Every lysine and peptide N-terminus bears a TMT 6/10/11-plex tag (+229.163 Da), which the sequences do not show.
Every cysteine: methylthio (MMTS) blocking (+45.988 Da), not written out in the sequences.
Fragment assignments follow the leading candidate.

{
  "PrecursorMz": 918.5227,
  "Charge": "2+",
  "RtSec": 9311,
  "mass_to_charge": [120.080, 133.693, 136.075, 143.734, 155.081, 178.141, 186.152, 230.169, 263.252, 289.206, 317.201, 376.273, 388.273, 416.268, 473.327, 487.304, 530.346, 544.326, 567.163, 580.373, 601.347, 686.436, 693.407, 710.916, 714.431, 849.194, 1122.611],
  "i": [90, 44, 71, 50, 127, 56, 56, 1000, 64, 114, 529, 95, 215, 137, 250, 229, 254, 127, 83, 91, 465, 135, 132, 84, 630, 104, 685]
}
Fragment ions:
376.273,y1
473.327,y2
530.346,y3
693.407,y4
1122.611,y9
317.201,b1
416.268,b2
487.304,b3
544.326,b4
601.347,b5
714.431,b6
289.206,a1
388.273,a2
686.436,a6
155.081,int PG
120.080,imm F
136.075,imm Y
230.169,cleaved tag
Proposed peptide: SVAGGLPGAGFYGPK, 50%; else SVAGGIPGAGFYGPK, 50%
The sequence fits with Ile and with Leu.
Measured neutral mass: 1835.031 Da

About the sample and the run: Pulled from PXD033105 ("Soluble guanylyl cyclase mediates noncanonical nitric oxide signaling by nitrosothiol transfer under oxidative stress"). The study covers Mus musculus and Rattus norvegicus. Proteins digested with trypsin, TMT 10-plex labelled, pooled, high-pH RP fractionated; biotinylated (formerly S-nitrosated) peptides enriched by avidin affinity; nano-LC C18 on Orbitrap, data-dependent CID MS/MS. Cleavage enzyme: trypsin. Analysis was carried out on Q Exactive HF.